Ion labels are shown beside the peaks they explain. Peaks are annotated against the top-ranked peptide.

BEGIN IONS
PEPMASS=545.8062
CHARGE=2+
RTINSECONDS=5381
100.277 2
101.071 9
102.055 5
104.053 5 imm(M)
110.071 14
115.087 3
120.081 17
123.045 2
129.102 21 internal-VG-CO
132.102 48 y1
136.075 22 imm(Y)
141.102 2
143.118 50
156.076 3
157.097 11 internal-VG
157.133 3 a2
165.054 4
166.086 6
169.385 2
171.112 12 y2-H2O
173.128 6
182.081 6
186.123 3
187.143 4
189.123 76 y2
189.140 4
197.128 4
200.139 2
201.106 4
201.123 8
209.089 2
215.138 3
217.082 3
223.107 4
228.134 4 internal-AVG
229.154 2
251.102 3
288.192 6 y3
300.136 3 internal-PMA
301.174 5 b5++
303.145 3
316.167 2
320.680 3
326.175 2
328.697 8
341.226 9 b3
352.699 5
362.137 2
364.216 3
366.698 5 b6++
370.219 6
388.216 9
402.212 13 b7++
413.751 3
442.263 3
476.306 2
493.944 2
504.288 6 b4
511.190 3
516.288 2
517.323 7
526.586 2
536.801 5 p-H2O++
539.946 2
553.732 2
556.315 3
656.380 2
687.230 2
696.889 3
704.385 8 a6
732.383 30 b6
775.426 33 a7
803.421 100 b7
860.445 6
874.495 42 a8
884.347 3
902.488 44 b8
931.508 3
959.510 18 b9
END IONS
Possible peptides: {"ALRYPMAVGL": "secure, 99%"}
Mods: none
Mass error: -2.4 ppm
Explained intensity: 66%
Backbone bonds with an ion: 7 of 9
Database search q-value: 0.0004
Protein: Large ribosomal subunit protein eL36 (RPL36, Q9Y3U8)
Organism: Homo sapiens
Precursor neutral mass: 1089.598 Da
Order taken from the database: A1-R3

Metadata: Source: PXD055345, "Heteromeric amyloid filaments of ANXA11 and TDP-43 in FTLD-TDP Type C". The sample material stems from Homo sapiens. Sample details: material: prefrontal cortex, sarkosyl-insoluble filament extract; clinical group: FTLD-TDP type C; extract: sarkosyl-insoluble, chymotrypsin digest; fraction: 5. The peptides come from proteins digested with chymotrypsin. Peptides were fragmented with HCD and the spectra were recorded on Q Exactive Plus.